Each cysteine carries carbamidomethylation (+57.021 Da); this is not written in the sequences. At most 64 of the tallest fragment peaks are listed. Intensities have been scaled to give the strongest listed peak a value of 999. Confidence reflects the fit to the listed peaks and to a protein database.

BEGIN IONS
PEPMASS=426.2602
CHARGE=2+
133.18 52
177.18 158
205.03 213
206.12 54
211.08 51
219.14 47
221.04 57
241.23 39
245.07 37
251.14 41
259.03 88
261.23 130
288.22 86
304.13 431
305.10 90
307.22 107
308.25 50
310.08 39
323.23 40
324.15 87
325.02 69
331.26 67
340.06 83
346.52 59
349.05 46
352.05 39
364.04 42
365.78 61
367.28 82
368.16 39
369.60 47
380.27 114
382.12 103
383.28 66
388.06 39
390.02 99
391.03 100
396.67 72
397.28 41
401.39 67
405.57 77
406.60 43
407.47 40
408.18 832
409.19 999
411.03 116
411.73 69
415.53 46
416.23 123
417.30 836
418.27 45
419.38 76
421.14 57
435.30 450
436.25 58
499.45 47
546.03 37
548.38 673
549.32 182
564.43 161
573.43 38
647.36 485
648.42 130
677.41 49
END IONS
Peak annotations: a2+ (177.18) | b2+ (205.03) | y2+ (288.22) | b3+ (304.13) | y5++ (324.15) | y3+ (435.30) | y3+ isotope (436.25) | y4+ (548.38) | y4+ isotope (549.32) | b5+ (564.43) | y5+ (647.36) | y5+ isotope (648.42) | b6+ (677.41)
Peptide call: GFVLFLR
Posterior probability: 99%
Not ruled out: none
Chemical formula: C43H66N10O8 | Calculated mass: 850.5065 Da | Share of listed intensity explained: 36% | Cleavages seen: 5 of 6 | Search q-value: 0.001 | Protein: Ubiquinol oxidase (KP509_34G018300, A0A8T2QJ31) | Species: Ceratopteris richardii

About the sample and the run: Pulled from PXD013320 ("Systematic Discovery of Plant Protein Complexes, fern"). The sample analysed here came from Ceratopteris richardii. Sample conditions: run type: fraction series; material: frond extract; extract: native extract, size exclusion chromatography. Digestion protease: trypsin. For these measurements the instrument was Orbitrap Fusion. Fragment m/z values are accurate only to about 0.5.